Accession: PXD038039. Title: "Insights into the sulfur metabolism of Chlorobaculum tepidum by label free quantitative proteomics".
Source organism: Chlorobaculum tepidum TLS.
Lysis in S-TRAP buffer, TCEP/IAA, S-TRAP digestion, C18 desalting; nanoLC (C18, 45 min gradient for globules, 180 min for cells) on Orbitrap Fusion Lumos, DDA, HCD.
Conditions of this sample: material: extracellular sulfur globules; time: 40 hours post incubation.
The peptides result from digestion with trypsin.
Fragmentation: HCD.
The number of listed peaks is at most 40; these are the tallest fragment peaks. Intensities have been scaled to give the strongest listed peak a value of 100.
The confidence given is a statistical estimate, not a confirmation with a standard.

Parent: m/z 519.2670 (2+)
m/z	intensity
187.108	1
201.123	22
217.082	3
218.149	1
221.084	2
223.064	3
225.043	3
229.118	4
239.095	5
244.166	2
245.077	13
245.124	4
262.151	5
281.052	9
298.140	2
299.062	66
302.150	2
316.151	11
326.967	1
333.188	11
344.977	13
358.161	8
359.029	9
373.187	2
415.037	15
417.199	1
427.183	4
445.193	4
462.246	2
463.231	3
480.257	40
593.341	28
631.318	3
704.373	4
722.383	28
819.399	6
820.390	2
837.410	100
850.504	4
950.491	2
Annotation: b2 (201.123) | internal DE-CO (217.082) | internal LD (229.118) | internal DE (245.077) | y2-NH3 (245.124) | y2 (262.151) | b3-H2O (298.140) | b3 (316.151) | y3 (333.188) | internal LDE (358.161) | a4 (417.199) | b4-H2O (427.183) | b4 (445.193) | y4-H2O (462.246) | y4-NH3 (463.231) | y4 (480.257) | y5 (593.341) | y6-H2O (704.373) | y6 (722.383) | y7-H2O (819.399) | y7-NH3 (820.390) | y7 (837.410) | y8 (950.491)
Best match: SLDELFASR 99%
Monoisotopic mass: 1036.5189 Da
Error: +0.5 ppm
Taxon: Chlorobaculum tepidum